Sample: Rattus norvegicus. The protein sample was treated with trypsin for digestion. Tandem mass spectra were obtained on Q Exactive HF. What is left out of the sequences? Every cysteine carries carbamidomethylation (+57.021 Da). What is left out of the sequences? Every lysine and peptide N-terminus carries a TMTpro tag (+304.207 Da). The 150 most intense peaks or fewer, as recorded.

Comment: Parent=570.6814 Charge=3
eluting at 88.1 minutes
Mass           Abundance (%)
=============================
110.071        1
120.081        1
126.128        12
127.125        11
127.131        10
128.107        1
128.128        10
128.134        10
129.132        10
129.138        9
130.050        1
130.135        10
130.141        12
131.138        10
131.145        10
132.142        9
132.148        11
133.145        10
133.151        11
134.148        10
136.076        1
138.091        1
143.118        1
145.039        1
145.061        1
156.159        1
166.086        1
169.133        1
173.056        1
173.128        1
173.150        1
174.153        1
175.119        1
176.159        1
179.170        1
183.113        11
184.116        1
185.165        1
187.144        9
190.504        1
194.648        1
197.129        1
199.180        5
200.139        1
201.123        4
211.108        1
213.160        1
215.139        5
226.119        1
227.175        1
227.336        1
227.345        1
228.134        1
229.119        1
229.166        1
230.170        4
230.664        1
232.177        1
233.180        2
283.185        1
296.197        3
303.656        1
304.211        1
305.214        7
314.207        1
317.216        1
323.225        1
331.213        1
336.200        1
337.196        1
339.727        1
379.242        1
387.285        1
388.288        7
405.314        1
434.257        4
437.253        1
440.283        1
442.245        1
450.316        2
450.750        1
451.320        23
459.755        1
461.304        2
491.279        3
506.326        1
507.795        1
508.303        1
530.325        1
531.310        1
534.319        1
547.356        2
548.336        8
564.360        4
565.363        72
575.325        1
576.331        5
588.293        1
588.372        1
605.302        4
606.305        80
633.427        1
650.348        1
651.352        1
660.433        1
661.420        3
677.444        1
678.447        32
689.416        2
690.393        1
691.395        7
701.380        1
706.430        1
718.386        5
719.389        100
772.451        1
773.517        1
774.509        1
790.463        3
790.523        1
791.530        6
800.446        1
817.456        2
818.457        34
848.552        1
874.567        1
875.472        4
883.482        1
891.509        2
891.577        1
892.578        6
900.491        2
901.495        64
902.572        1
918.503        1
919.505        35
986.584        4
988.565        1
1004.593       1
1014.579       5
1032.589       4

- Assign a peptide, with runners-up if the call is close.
  EGDIVTLINK [0.99]

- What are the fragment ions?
  451.320 y1, 565.363 y2, 283.185 y2++, 678.447 y3, 339.727 y3++, 791.530 y4, 892.578 y5, 434.257 b1, 491.279 b2, 606.305 b3, 719.389 b4, 818.457 b5, 919.505 b6, 1032.589 b7, 547.356 y2-H2O, 548.336 y2-NH3, 660.433 y3-H2O, 661.420 y3-NH3, 331.213 y3-NH3++, 773.517 y4-H2O, 774.509 y4-NH3, 874.567 y5-H2O, 588.293 b3-H2O, 701.380 b4-H2O, 800.446 b5-H2O, 901.495 b6-H2O, 1014.579 b7-H2O, 691.395 a4, 790.463 a5, 891.509 a6, 1004.593 a7, 145.061 GD-CO internal, 173.056 GD internal, 173.128 VT-CO internal, 183.113 VT-H2O internal, 185.165 IV-CO internal, 187.144 TL-CO internal, 197.129 TL-H2O internal, 199.180 LI-CO internal, 200.139 IN-CO internal, 201.123 VT internal, 213.160 IV internal, 215.139 TL internal, 227.175 LI internal, 228.134 IN internal, 229.119 DI internal, 296.197 IVT-H2O internal, 314.207 IVT internal, 305.214 whole tag, 126.128 reporter ion, 127.125 reporter ion, 127.131 reporter ion, 128.128 reporter ion, 128.134 reporter ion, 129.132 reporter ion, 129.138 reporter ion, 130.135 reporter ion, 130.141 reporter ion, 131.138 reporter ion, 131.145 reporter ion, 132.142 reporter ion, 132.148 reporter ion, 133.145 reporter ion, 133.151 reporter ion, 134.148 reporter ion, 184.116 VT-H2O internal M+1

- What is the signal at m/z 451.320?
  Identity of m/z 451.320: y1 - the last residue (K), charge 1+.

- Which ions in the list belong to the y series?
  y1, y2, y3, y4 and y5.

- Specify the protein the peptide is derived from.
  SH3 domain-containing kinase-binding protein 1 (Sh3kbp1, Q925Q9), residues 334 to 343.